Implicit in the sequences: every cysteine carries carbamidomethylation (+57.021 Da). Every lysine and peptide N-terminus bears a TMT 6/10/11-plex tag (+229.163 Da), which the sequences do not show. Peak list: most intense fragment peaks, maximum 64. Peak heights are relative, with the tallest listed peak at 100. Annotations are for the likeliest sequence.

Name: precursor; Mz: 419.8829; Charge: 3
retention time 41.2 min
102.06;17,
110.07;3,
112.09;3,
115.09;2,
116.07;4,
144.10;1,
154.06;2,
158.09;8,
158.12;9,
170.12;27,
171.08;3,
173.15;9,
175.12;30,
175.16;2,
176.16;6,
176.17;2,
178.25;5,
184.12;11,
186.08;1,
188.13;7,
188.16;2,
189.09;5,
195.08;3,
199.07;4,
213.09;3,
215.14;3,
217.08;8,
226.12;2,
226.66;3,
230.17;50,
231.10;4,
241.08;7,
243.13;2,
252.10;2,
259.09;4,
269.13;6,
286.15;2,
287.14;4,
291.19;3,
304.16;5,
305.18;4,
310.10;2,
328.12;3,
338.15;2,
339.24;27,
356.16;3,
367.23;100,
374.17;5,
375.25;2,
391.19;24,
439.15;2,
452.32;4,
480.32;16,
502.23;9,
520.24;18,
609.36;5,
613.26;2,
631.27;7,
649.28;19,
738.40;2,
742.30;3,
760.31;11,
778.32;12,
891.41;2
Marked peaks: 175.12 [y1 +R] | 304.16 [y2 +Q(deam)] | 391.19 [y3 +S] | 520.24 [y4 +E] | 649.28 [y5 +E] | 778.32 [y6 +E] | 891.41 [y7 +L] | 367.23 [b1 +H] | 184.12 [b1²⁺] | 480.32 [b2 +L] | 609.36 [b3 +E] | 305.18 [b3²⁺] | 738.40 [b4 +E] | 158.09 [y1-NH3] | 286.15 [y2-H2O] | 287.14 [y2-NH3] | 374.17 [y3-NH3] | 502.23 [y4-H2O] | 631.27 [y5-H2O] | 760.31 [y6-H2O] | 339.24 [a1] | 452.32 [a2] | 189.09 [int(ES-CO)] | 199.07 [int(ES-H2O)] | 215.14 [int(LE-CO)] | 217.08 [int(ES)] | 231.10 [int(EE-CO)] | 241.08 [int(EE-H2O)] | 243.13 [int(LE)] | 259.09 [int(EE)] | 102.06 [Imm-E] | 110.07 [Imm-H] | 112.09 [Imm-R-NH3] | 230.17 [whole tag]
ID: HLEEESQ(deam)R
Estimated probability: 99%
Elemental formula: C49[13C]4H85N14[15N]O20
Theoretical neutral mass: 1256.6200 Da
Explained intensity: 78%
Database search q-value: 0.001
Source protein: Methyl-accepting chemotaxis sensory transducer (Dhaf_3136, B8G098)
Observed mass: 1256.627 Da
Stretches of unproven order: none

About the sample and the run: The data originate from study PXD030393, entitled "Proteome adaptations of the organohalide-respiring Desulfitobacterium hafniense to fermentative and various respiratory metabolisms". The material is from Desulfitobacterium hafniense DCB-2. Proteolysis was carried out with trypsin. Acquired on Orbitrap Fusion Lumos with HCD.